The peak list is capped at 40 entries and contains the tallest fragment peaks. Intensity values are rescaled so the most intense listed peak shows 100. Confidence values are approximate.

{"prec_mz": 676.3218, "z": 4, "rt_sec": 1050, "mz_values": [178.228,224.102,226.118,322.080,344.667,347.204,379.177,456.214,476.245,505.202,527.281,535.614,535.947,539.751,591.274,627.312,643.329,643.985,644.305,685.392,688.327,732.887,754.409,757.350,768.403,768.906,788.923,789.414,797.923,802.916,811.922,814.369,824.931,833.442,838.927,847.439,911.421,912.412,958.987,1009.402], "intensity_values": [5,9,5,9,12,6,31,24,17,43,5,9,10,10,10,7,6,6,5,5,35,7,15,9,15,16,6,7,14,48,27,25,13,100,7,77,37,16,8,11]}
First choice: KGGALREERPGAAGGGASAPGS(ph)PDETAR, probability 0.90
Explained intensity: 66%; Cleavages seen: 8 of 27; Taxon: Mus musculus; Stretches of unproven order: K1-G16, P20-S22, T26-R28
Labelled peaks:
226.118 → b3-NH3+
322.080 → int(PGS(ph))
344.667 → y6++
347.204 → y3+
379.177 → y7-H3PO4++
456.214 → y9-H3PO4++
476.245 → y4+
505.202 → y9++
591.274 → y5+
688.327 → y6+
732.887 → b16++
757.350 → y7-H3PO4+
768.403 → b17++
768.906 → b17++ iso1
802.916 → b18-H2O++
811.922 → b18++
814.369 → y8-H3PO4+
838.927 → b19-NH3++
847.439 → b19++
911.421 → y9-H3PO4+
958.987 → b22-H3PO4++
1009.402 → y9+

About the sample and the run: The material is from Mus musculus. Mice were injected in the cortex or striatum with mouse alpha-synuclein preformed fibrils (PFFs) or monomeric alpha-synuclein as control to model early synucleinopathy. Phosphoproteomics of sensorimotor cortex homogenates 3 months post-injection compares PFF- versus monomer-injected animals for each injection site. Sample conditions: strain: C57; material: sensorimotor cortex homogenate; treatment: alpha-synuclein preformed fibrils; time: 3 months post-injection; extract: phosphopeptide enrichment (PolyMAC). Digest: trypsin. The mass spectrometer used was Orbitrap Fusion Lumos, with HCD as the fragmentation method.